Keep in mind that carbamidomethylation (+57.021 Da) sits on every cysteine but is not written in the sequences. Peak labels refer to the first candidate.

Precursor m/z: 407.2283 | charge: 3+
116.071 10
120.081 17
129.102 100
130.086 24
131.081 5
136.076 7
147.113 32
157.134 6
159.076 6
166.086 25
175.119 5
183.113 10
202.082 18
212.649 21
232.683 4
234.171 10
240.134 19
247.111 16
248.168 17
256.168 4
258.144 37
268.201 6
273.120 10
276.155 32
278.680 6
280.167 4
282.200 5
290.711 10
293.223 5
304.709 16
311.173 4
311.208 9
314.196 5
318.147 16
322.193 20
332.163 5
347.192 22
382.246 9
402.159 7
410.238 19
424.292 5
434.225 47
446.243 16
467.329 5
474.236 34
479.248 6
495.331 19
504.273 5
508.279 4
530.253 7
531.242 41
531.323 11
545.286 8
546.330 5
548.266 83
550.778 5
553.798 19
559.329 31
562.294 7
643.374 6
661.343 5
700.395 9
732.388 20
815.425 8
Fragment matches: 147.11 (y1); 276.16 (y2); 347.19 (y3); 434.23 (y4); 548.27 (y5); 732.39 (y7); 553.80 (y10++); 559.33 (b5); 280.17 (b5++); 129.10 (y1-H2O); 130.09 (y1-NH3); 258.14 (y2-H2O); 530.25 (y5-H2O); 531.24 (y5-NH3); 815.43 (y8-CH4SO); 545.29 (y10-NH3++); 424.29 (b4-CH4SO); 495.33 (b5-CH4SO); 131.08 (SA-CO internal); 159.08 (SA internal); 202.08 (NS internal); 247.11 (VM[Oxidation] internal); 273.12 (NSA internal); 318.15 (VM[Oxidation]A internal); 332.16 (M[Oxidation]AL internal); 402.16 (NSAE internal); 446.24 (KVM[Oxidation]A internal)
Proposed peptide: IKVM[Oxidation]ALNSAEK
ID confidence: near certain, 99%
Calculated monoisotopic mass: 1218.6642 Da; Matched intensity: 63%; Cleavages seen: 8 of 10; From protein: TBC1 domain family member 7 (TBC1D7, Q9P0N9); Protein positions: 248-258; Observed mass: 1218.663 Da; Residues the ladder does not order: K2-M4

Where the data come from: The sample originates from Homo sapiens. The protein sample was treated with trypsin for digestion. Which fragmentation method? HCD.